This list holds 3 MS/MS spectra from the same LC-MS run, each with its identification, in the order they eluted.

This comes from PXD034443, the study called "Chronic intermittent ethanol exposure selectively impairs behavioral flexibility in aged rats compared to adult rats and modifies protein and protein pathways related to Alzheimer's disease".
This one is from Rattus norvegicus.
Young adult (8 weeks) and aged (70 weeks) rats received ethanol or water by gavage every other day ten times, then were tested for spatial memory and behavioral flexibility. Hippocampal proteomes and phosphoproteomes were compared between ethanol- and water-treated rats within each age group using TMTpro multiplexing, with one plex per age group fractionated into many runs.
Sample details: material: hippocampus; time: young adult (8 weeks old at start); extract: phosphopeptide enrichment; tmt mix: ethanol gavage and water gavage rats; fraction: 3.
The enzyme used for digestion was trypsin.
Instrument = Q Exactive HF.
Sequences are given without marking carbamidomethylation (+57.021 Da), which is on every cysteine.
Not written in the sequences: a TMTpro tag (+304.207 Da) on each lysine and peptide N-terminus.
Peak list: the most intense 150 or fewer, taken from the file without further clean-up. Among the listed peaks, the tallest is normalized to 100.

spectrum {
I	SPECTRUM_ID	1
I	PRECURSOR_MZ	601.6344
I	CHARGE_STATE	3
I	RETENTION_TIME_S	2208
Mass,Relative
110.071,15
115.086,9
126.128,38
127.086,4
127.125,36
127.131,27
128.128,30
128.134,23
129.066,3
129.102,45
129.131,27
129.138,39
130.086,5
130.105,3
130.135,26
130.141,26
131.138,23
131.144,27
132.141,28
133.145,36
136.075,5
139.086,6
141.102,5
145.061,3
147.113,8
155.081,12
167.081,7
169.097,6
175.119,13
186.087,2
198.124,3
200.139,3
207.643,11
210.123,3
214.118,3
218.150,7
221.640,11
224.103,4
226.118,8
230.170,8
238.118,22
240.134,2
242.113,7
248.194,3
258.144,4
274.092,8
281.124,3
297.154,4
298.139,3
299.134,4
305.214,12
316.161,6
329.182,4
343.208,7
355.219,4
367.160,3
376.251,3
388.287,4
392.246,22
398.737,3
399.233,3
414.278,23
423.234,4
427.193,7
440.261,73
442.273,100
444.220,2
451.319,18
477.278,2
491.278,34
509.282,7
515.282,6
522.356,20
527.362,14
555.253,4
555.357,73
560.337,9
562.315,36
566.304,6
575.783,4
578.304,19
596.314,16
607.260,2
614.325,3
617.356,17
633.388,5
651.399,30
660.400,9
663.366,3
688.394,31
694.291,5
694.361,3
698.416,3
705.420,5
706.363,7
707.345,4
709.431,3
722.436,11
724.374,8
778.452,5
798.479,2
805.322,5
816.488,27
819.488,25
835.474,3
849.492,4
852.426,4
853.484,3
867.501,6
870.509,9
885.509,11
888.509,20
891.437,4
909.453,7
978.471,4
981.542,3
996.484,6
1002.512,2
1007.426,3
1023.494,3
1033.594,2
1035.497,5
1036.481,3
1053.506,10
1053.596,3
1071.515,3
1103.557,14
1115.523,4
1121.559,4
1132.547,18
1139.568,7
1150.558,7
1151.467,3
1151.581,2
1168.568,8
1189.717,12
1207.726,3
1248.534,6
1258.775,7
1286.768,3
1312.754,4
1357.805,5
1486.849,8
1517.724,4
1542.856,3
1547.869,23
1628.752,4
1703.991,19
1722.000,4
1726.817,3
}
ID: HLPGSGQQSS(+79.97)PPAR 95%
Monoisotopic mass: 1801.8797 Da
Source protein: Tensin 2 (Tns2, A0A8I6AQ81)
Position in protein: 1132-1145
Taxon: Rattus norvegicus
Annotated peaks:
- immonium H, 110.07
- tag reporter, 126.13
- int. PG-CO, 127.09
- tag reporter, 127.13
- tag reporter, 127.13
- tag reporter, 128.13
- tag reporter, 128.13
- tag reporter, 129.13
- tag reporter, 129.14
- tag reporter, 130.14
- tag reporter, 130.14
- tag reporter, 131.14
- tag reporter, 131.14
- tag reporter, 132.14
- tag reporter, 133.15
- int. PA-CO, 141.10
- int. GS, 145.06
- int. PG, 155.08
- int. PA, 169.10
- y1, 175.12
- int. GQ, 186.09
- b1^2+, 221.64
- int. PGS-H2O, 224.10
- int. PGS, 242.11
- int. PGSG, 299.13
- whole tag, 305.21
- y3, 343.21
- b4^2+, 355.22
- b5^2+, 398.74
- a1, 414.28
- y4-NH3, 423.23
- int. PGSGQ, 427.19
- y4, 440.26
- b1, 442.27
- b7^2+, 491.28
- y5-H3PO4, 509.28
- a2, 527.36
- int. PGSGQQ, 555.25
- b2, 555.36
- y12-H3PO4^2+, 575.78
- y6-H3PO4, 596.31
- y5, 607.26
- y6, 694.29
- b4, 709.43
- y7-H3PO4, 724.37
- b5-H2O, 778.45
- y7-NH3, 805.32
- b6-H2O, 835.47
- y8-H3PO4, 852.43
- b6, 853.48
- y9-H3PO4, 909.45
- b7, 981.54
- y10-H3PO4, 996.48
- y9, 1007.43
- y11-H3PO4, 1053.51
- y12-H3PO4, 1150.56
- y12, 1248.53

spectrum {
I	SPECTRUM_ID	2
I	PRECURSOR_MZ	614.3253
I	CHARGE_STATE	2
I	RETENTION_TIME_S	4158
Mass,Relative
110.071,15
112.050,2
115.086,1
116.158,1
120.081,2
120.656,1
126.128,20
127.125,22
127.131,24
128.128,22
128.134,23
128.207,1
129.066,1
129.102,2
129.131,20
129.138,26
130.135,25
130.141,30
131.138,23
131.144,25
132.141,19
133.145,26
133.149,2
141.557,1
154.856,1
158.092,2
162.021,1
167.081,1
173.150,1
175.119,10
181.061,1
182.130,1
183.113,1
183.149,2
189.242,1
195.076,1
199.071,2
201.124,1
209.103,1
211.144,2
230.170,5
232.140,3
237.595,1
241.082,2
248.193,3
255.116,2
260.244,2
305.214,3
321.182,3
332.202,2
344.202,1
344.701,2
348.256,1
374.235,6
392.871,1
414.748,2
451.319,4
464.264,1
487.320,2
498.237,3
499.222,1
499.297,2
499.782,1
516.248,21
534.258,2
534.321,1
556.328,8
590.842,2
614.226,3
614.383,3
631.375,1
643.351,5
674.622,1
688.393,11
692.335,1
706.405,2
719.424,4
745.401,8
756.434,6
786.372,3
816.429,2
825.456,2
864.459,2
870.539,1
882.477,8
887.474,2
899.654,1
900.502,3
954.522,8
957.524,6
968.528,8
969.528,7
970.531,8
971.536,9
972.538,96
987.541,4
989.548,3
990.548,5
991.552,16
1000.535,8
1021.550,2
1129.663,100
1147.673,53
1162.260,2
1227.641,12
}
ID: S(+79.97)LSGGPLGR 90%
Monoisotopic mass: 1226.6345 Da
Source protein: Transmembrane protein 151A (Tmem151a, M0RAG0)
Position in protein: 647-655
Taxon: Rattus norvegicus
Annotated peaks:
- tag reporter, 126.13
- tag reporter, 127.13
- tag reporter, 127.13
- tag reporter, 128.13
- tag reporter, 128.13
- tag reporter, 129.13
- tag reporter, 129.14
- tag reporter, 130.14
- tag reporter, 130.14
- tag reporter, 131.14
- tag reporter, 131.14
- tag reporter, 132.14
- tag reporter, 133.15
- tag reporter, 133.15
- y1-NH3, 158.09
- y1, 175.12
- y2, 232.14
- whole tag, 305.21
- b2-H3PO4, 487.32
- y5, 499.30
- b4-H3PO4, 631.38
- y7, 643.35
- b5-H3PO4, 688.39
- y8, 756.43
- b5, 786.37
- precursor, 1227.64

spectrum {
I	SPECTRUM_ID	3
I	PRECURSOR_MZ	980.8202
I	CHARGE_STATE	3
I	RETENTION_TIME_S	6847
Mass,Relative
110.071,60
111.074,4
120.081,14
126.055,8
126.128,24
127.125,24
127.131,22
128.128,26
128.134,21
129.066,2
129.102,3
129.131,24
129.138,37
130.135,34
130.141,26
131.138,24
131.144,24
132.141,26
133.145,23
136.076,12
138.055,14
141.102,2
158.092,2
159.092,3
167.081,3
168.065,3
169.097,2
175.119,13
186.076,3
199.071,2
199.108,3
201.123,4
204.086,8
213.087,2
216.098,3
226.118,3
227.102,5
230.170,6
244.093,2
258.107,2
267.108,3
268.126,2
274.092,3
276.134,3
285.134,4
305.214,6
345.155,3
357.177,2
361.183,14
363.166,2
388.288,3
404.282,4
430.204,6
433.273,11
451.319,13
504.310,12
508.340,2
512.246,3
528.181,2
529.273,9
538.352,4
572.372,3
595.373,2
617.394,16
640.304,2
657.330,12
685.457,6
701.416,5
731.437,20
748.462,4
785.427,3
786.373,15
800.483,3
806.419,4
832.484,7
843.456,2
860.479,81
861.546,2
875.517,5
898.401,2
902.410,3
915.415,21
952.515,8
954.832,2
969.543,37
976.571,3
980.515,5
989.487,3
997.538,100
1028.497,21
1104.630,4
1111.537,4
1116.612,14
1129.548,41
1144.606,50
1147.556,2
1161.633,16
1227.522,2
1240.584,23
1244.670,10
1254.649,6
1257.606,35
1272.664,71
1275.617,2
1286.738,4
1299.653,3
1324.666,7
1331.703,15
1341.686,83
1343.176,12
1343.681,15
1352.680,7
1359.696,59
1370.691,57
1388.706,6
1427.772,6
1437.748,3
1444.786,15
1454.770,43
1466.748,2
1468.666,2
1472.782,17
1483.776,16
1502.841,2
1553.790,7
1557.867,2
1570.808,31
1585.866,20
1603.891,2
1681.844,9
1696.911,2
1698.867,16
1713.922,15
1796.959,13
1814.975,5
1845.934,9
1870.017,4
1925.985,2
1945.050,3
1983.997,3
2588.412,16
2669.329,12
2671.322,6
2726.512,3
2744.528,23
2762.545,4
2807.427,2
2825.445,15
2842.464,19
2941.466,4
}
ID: QALNEHFQSILQTLEEQVS(+79.97)GER 99%
Monoisotopic mass: 2939.4351 Da
Source protein: Amyloid beta precursor like protein 1 (Aplp1, A6J9X4)
Position in protein: 352-373
Taxon: Rattus norvegicus
Annotated peaks:
- immonium H, 110.07
- immonium H M+1, 111.07
- immonium F, 120.08
- tag reporter, 126.13
- tag reporter, 127.13
- tag reporter, 127.13
- tag reporter, 128.13
- tag reporter, 128.13
- tag reporter, 129.13
- tag reporter, 129.14
- tag reporter, 130.14
- tag reporter, 130.14
- tag reporter, 131.14
- tag reporter, 131.14
- tag reporter, 132.14
- tag reporter, 133.15
- y1-NH3, 158.09
- y1, 175.12
- int. SI, 201.12
- int. QS, 216.10
- int. NE, 244.09
- int. EQ, 258.11
- int. EH, 267.11
- int. FQ, 276.13
- int. HF, 285.13
- whole tag, 305.21
- int. FQS-H2O, 345.16
- int. LNE, 357.18
- y3, 361.18
- int. FQS, 363.17
- y4-H3PO4, 430.20
- b1, 433.27
- b2, 504.31
- y4, 528.18
- y5-H3PO4, 529.27
- b3, 617.39
- y6-H3PO4, 657.33
- b4, 731.44
- y7-H3PO4, 786.37
- a5, 832.48
- b5-NH3, 843.46
- b5, 860.48
- y8-H3PO4, 915.42
- a6, 969.54
- b6, 997.54
- y9-H3PO4, 1028.50
- a7, 1116.61
- y10-H3PO4, 1129.55
- b7, 1144.61
- y10, 1227.52
- a8, 1244.67
- b8-H2O, 1254.65
- y11-H3PO4, 1257.61
- b8, 1272.66
- a9, 1331.70
- b9-H2O, 1341.69
- b9, 1359.70
- y12-H3PO4, 1370.69
- a10, 1444.79
- b10-H2O, 1454.77
- y12, 1468.67
- b10, 1472.78
- y13-H3PO4, 1483.78
- a11, 1557.87
- y14-H3PO4, 1570.81
- b11, 1585.87
- y15-H3PO4, 1698.87
- b12, 1713.92
- b13-H2O, 1796.96
- b13, 1814.98
- y16-H3PO4, 1845.93